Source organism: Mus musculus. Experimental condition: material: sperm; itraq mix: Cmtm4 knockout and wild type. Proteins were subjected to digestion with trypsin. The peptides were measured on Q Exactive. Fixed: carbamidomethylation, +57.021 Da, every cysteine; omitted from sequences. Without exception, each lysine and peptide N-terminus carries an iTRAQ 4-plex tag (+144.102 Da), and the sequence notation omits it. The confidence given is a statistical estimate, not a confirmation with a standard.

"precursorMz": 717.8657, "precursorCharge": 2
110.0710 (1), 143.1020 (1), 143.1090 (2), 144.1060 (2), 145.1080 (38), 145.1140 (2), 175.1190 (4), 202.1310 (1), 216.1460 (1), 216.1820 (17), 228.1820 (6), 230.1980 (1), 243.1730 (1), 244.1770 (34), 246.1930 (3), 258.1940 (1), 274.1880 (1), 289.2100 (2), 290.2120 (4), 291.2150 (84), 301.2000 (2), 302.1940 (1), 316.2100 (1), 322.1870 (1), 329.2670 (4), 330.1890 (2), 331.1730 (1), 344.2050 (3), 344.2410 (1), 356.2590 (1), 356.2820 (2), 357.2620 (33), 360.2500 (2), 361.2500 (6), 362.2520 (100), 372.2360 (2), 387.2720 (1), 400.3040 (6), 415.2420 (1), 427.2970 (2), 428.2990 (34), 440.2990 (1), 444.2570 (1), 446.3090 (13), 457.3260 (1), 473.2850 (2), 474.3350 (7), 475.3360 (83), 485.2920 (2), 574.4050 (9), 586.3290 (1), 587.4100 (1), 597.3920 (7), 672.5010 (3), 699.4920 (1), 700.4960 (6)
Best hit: GQFGSVDDGHK
Conf.: highly likely, 90%
Modified residues: only the fixed ones
Formula: C56[13C]6H95N17[15N]2O20
Theoretical neutral mass: 1433.7143 Da
Precursor mass error: +1.8 ppm
Share of listed intensity explained: 23%
Taxon: Mus musculus
Measured neutral mass: 1433.717 Da
Order not fixed by the main ion series: F3-D8, G9-H10
Peak identities: {"Imm-H": 110.0710, "whole tag": 145.1080, "b1": 202.1310, "y1-NH3": 274.1880, "y1": 291.2150, "a2": 302.1940, "b2": 330.1890, "y3": 485.2920}